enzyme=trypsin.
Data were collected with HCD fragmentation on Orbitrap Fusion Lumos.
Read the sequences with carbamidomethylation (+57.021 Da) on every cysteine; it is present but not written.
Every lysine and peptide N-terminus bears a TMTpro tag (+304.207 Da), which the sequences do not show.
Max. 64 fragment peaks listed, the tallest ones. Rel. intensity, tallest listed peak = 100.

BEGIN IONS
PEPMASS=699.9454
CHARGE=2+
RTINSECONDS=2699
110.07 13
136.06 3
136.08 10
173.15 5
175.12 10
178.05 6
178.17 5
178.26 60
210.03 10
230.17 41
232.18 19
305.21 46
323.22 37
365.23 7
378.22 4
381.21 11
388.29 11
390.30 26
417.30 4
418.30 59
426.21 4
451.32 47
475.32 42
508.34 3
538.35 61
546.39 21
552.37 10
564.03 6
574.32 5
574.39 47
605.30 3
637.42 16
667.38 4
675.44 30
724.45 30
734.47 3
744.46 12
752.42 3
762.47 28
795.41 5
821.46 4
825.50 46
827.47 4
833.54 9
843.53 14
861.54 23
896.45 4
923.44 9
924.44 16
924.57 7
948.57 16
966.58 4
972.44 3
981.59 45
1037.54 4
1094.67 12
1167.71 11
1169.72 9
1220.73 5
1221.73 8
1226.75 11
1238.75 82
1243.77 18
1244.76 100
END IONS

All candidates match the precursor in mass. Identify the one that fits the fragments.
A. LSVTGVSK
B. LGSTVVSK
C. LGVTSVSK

C

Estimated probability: 99%
Identified fragments:
tag ion 305.21
a1 390.30
b1 418.30
y1 451.32
b2 475.32
y2 538.35
a3 546.39
b3 574.39
y3 637.42
b4 675.44
y4 724.45
a5 734.47
b5-18 744.46
b5 762.47
y5 825.50
a6 833.54
b6-18 843.53
b6 861.54
y6 924.57
b7 948.57
y7 981.59